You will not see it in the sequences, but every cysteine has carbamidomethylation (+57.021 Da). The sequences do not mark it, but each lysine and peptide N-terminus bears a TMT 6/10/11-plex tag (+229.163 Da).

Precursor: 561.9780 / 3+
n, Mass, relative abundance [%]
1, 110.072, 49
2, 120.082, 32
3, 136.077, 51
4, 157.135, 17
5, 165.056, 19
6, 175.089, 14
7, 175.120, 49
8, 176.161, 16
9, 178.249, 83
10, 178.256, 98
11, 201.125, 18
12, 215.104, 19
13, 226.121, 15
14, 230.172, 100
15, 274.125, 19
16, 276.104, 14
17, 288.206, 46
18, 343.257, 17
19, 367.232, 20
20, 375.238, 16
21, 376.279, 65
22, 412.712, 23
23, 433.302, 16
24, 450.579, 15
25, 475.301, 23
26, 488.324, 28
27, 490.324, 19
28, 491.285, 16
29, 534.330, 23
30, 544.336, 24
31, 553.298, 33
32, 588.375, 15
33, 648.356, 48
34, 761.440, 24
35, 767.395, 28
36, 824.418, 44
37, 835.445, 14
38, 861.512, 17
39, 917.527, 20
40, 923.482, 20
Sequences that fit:
- HGEVDGVLCLISR (prob. 0.99)
Modifications: only the fixed ones | Elemental formula: C69[13C]4H123N20[15N]O22S | Monoisotopic mass: 1682.8977 Da | Intensity explained: 41% | Backbone bonds with an ion: 9 of 12 | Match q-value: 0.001 | Protein: Aminomethyltransferase (gcvT, B8FT33) | Position in protein: 176-188 | Measured neutral mass: 1682.912 Da | Order not shown by the fragments: G2-E3, V4-D5, I11-S12
What each peak is: 175.120 = y1 +R, 375.238 = y3 +IS, 488.324 = y4 +L, 648.356 = y5 +C, 761.440 = y6 +L, 917.527 = y8 +GV, 367.232 = b1 +H, 553.298 = b3 +GE, 767.395 = b5 +VD, 824.418 = b6 +G, 412.712 = b6 2+, 923.482 = b7 +V, 110.072 = immonium H, 230.172 = intact tag

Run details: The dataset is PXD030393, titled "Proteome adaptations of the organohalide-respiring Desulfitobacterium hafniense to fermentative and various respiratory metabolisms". Species of origin: Desulfitobacterium hafniense DCB-2. The sample: strain: DCB-2; material: cells; extract: OFF-Gel peptide fraction; fraction: 04. The peptides result from digestion with trypsin. Instrument: Orbitrap Fusion Lumos, HCD.